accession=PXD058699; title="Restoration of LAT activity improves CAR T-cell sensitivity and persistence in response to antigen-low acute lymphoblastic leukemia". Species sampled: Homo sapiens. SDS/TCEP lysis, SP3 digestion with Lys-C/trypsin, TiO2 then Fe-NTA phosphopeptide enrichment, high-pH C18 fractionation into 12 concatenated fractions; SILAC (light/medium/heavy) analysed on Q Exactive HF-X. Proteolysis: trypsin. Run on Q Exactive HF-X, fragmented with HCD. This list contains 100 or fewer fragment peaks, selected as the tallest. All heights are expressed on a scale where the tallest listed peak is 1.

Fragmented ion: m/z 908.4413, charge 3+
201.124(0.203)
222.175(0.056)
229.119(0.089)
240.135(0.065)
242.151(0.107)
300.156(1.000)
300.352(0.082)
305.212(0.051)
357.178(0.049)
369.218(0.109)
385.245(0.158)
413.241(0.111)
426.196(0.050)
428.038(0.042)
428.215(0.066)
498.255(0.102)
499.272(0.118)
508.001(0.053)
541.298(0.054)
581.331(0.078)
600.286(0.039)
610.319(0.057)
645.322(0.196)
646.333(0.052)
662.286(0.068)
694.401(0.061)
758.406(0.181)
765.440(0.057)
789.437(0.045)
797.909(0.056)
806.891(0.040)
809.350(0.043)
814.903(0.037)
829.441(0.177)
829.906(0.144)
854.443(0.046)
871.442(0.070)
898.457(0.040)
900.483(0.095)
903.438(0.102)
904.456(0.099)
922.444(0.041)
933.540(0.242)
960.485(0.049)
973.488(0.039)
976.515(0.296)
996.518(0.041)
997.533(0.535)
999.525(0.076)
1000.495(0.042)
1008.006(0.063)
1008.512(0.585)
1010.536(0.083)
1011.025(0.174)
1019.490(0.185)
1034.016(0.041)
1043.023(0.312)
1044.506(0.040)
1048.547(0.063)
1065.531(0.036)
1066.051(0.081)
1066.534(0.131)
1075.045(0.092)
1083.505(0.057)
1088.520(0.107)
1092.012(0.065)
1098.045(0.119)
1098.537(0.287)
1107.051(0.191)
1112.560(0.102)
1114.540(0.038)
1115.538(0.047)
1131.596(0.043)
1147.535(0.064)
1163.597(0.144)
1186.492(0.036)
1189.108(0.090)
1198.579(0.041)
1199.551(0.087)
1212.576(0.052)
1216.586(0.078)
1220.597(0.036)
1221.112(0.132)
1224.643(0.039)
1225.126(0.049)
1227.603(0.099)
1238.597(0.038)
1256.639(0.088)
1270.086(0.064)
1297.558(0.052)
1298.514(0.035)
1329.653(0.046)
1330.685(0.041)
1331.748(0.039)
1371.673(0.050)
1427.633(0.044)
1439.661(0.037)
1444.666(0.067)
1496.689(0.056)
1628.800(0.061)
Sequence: IADLQS(+79.97)PLFR(+6.02)GPDDDPAALFEM(+15.99)AK(+4.03)
How sure: 0.99
Molecular formula: C111[13C]6H178[2H]4N29O41PS
Monoisotopic mass: 2722.2959 Da
Explained intensity: 64%
Cleavages seen: 18 of 23
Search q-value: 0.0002
Source protein: Sacsin (SACS, Q9NZJ4)
Measured neutral mass: 2722.302 Da
Stretches of unproven order: I1-A2, P7-L8, P12-D14, A23-K24
Fragment annotation: 201.124 -> DL-CO internal; 222.175 -> y2; 229.119 -> DL internal; 240.135 -> PAA internal; 242.151 -> LQ internal; 300.156 -> b3; 305.212 -> y3-CH4SO; 357.178 -> DLQ internal; 369.218 -> y3; 385.245 -> a4; 413.241 -> b4; 428.215 -> ADLQ internal; 498.255 -> y4; 499.272 -> y9^2; 541.298 -> b5; 610.319 -> b6-H3PO4; 645.322 -> y5; 758.406 -> y6; 765.440 -> y7-CH4SO; 797.909 -> y15-CH4SO^2; 814.903 -> b15-H3PO4^2; 829.441 -> y7; 829.906 -> y15^2; 871.442 -> y16-CH4SO^2; 900.483 -> y8; 903.438 -> y16^2; 933.540 -> y9-CH4SO; 976.515 -> y18-CH4SO^2; 997.533 -> y9; 1008.512 -> y18^2; 1043.023 -> y19-H3PO4^2; 1083.505 -> y19-NH3^2; 1092.012 -> y19^2; 1107.051 -> y20-H3PO4^2; 1112.560 -> y10; 1147.535 -> y20-NH3^2; 1163.597 -> y21-H3PO4^2; 1212.576 -> y21^2; 1221.112 -> y22-H3PO4^2; 1256.639 -> y23-H3PO4^2; 1270.086 -> y22^2; 1439.661 -> y13; 1496.689 -> y14; 1628.800 -> b15-H3PO4